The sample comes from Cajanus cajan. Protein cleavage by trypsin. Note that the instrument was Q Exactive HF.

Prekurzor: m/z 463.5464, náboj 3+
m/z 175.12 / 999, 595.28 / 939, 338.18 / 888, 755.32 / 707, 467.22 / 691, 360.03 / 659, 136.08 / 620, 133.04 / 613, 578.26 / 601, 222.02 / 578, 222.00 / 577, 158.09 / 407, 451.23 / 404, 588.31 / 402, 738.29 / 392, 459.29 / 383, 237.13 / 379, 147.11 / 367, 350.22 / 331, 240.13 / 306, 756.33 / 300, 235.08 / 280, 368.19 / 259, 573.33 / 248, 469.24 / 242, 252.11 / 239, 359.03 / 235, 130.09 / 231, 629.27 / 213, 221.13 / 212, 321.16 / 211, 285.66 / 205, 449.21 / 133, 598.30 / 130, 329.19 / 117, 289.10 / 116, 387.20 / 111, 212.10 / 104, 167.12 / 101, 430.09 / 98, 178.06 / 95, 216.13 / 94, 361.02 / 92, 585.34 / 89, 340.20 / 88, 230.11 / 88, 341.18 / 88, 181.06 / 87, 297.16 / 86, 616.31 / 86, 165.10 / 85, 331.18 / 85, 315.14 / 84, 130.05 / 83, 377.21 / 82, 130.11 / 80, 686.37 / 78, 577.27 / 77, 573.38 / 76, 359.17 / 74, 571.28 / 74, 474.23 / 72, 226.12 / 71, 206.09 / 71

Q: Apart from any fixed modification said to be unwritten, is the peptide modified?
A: Yes, list carbamidomethylation on C7.

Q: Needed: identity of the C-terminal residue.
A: Arginine (R).

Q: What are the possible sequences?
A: EKGATFC[+57.0215]QEYR
How sure: 99%

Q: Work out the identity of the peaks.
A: 133.04 = C(cam) immonium, 136.08 = Y immonium, 158.09 = y1-NH3, 175.12 = y1, 212.10 = int GAT-H2O, 230.11 = int GAT, 240.13 = b2-H2O, 289.10 = int C[+57.0215]Q, 297.16 = b3-H2O, 321.16 = y2-NH3, 338.18 = y2, 368.19 = b4-H2O, 449.21 = y3-H2O, 467.22 = y3, 469.24 = b5-H2O, 577.27 = y4-H2O, 578.26 = y4-NH3, 595.28 = y4, 616.31 = b6-H2O, 738.29 = y5-NH3, 755.32 = y5

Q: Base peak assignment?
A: The peak at m/z 175.12 belongs to y1, i.e. the last residue (R), charge 1+.